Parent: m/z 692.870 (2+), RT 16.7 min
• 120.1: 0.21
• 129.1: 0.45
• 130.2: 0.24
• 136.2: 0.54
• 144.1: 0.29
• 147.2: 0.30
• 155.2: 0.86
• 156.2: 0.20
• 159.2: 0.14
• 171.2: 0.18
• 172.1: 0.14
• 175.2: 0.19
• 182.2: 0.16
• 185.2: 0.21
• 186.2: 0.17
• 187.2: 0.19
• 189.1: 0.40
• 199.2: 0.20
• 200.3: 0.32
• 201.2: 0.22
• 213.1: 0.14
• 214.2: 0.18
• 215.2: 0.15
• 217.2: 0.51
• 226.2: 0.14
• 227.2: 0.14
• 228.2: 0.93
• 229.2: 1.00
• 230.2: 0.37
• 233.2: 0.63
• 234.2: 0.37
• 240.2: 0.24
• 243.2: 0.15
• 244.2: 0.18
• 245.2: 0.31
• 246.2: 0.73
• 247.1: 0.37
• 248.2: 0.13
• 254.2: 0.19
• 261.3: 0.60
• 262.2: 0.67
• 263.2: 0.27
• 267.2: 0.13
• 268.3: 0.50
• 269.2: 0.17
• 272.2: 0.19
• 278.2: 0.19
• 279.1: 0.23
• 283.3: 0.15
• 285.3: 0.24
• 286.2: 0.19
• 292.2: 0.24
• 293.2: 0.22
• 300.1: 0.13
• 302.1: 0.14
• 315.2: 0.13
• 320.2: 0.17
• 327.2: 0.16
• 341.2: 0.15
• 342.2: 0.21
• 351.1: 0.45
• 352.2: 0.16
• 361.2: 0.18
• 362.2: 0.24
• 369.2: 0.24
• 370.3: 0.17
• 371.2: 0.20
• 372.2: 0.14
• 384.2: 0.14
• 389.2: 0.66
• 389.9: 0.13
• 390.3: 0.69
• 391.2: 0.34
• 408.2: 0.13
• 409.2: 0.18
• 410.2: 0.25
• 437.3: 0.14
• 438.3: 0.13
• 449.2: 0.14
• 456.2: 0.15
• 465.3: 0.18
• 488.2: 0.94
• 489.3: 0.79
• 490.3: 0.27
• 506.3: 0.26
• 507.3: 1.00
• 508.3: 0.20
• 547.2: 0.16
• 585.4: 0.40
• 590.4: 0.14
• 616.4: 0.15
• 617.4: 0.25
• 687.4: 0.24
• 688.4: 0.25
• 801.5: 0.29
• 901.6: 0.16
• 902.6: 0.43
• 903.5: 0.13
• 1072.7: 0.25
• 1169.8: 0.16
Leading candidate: DTPGLTIAKPEDK (confident)
Mods: none | Chemical formula: C60H101N15O22 | Share of listed intensity explained: 17% | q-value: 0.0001 | From protein: Short/branched chain specific acyl-CoA dehydrogenase, mitochondrial (409712, A0A7M7R3X8) | Protein positions: 221-233 | Taxon: Apis mellifera
Identified fragments: [(147.2, "y1+ +K"), (262.2, "y2+ +D"), (488.2, "y4+ +PE"), (616.4, "y5+ +K"), (687.4, "y6+ +A"), (901.6, "y8+ +TI"), (217.2, "b2+ +DT"), (371.2, "b4+ +PG"), (585.4, "b6+ +LT"), (129.1, "y1-H2O+"), (244.2, "y2-H2O+"), (199.2, "b2-H2O+"), (189.1, "a2+"), (456.2, "a5+")]

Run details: Species: Apis mellifera. Hemolymph hemocytes pelleted, washed with EDTA-DPBS or EDTA-ABC, cell-surface shaving with trypsin 1 h at 37°C, supernatant further digested 16 h, Omix tip cleanup; nano LC (uPAC column) on Orbitrap Exploris 240, 60 min DDA shotgun. The enzyme used for digestion was trypsin. Precursors were fragmented using HCD; instrument: Orbitrap Exploris 240. MS2 resolution: low (0.5 m/z tolerance).